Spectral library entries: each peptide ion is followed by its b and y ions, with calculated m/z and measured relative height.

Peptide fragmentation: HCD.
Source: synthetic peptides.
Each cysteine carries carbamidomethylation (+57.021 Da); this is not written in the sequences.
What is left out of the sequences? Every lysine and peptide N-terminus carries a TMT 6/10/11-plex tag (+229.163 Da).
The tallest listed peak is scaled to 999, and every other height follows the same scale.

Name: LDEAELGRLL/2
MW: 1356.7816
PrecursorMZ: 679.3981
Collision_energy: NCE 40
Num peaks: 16
132.102 67 y1
245.186 183 y2
343.254 233 b1
401.287 33 y3
458.281 500 b2
557.309 300 b8++
571.393 333 y5
587.324 350 b3
613.851 33 b9++
658.361 383 b4
700.435 50 y6
771.472 250 y7
787.404 999 b5
900.515 583 y8
957.509 183 b7
1015.542 250 y9

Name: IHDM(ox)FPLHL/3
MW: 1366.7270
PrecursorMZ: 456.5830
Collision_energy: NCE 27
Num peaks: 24
132.102 60 y1
240.152 40 y4++
240.660 200 b2++
269.161 350 y2
298.174 509 b3++
313.687 10 y5++
343.254 150 b1
371.691 480 b4++
382.245 20 y3
387.204 10 y6++
444.718 70 y7++
445.226 999 b5++
479.298 290 y4
480.313 220 b2
493.752 480 b6++
550.294 539 b7++
595.340 90 b3
618.823 90 b8++
626.366 170 y5
742.376 50 b4
773.401 50 y6
888.428 30 y7
889.444 130 b5
1099.581 30 b7

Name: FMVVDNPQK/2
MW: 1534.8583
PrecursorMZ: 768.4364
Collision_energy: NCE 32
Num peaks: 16
376.276 380 y1
377.239 509 b1
504.334 80 y2
508.279 589 b2
601.387 869 y3
607.348 629 b3
706.416 320 b4
715.430 959 y4
821.443 999 b5
830.457 350 y5
929.525 380 y6
935.486 420 b6
1028.594 210 y7
1032.539 30 b7
1159.634 240 y8
1160.597 140 b8

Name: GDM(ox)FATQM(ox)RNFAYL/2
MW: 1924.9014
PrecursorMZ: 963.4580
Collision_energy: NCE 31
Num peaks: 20
287.192 100 b1
295.165 140 y2
402.219 999 b2
549.254 80 b3
627.314 30 y5
650.305 80 b9++
696.322 90 b4
707.326 40 b10++
767.360 200 b5
780.860 70 b11++
783.415 110 y6
816.379 160 b12++
868.407 110 b6
897.911 170 b13++
996.466 90 b7
1058.509 60 y8
1159.556 50 y9
1230.594 50 y10
1377.662 40 y11
1524.697 30 y12

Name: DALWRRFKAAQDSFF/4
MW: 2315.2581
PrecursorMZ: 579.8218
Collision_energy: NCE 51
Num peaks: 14
166.086 999 y1
313.155 110 y2
345.197 929 b1
416.234 879 b2
436.253 100 b5++
511.314 30 b8+++
529.318 999 b3
534.993 40 b9+++
558.672 220 b10+++
587.838 140 b7++
601.358 130 b11+++
634.351 170 y13+++
715.398 220 b4
1174.668 40 b7

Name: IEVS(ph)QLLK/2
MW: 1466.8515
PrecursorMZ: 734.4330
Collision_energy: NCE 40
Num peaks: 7
343.254 559 b1
376.276 999 y1
472.297 759 b2
489.360 380 y2
571.365 230 b3
602.444 150 y3
730.502 150 y4

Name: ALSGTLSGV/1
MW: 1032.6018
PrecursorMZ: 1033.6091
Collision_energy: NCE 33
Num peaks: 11
262.140 40 y3
301.207 709 b1
375.224 30 y4
414.291 719 b2
501.323 470 b3
558.345 360 b4
659.393 999 b5
733.409 40 y8
772.477 619 b6
859.509 450 b7
916.530 180 b8